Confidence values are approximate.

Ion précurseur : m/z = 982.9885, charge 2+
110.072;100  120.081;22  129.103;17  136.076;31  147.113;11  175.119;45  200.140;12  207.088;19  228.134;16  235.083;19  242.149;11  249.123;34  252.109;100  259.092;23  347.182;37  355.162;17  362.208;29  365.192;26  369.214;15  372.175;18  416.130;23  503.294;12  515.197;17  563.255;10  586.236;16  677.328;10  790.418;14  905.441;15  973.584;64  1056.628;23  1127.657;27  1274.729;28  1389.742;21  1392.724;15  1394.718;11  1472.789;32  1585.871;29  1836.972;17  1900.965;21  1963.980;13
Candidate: HNIM(ox)DFAM(ox)PFLIQTVR
Est. probability: 90%
PTMs: oxidation on M4 and oxidation on M8
Elemental formula: C88H137N23O24S2
Precursor mass error: -1.2 ppm
Explained intensity: 54%
Cleavages seen: 5 of 15
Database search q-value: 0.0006
Ions assigned: immonium H = 110.072; immonium F = 120.081; y1 = 175.119; internal NI-CO = 200.140; internal NI = 228.134; b2-NH3 = 235.083; internal IQ = 242.149; b2 = 252.109; b3-H2O = 347.182; b3 = 365.192; y4 = 503.294; b5-CH4SO = 563.255; y8 = 973.584; y9-CH4SO = 1056.628; y10-CH4SO = 1127.657; y11-CH4SO = 1274.729

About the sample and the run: The study covers Spodoptera frugiperda and Trichoplusia ni. Recorded for this sample: strain: Sf21; material: cells; extract: tryptic peptides, high pH reversed-phase prefractionated; method: MaxQuant Andromeda peak list, HCD FTMS. Digestion was done with trypsin. Charge deconvolution was applied to those fragments whose charge was readable.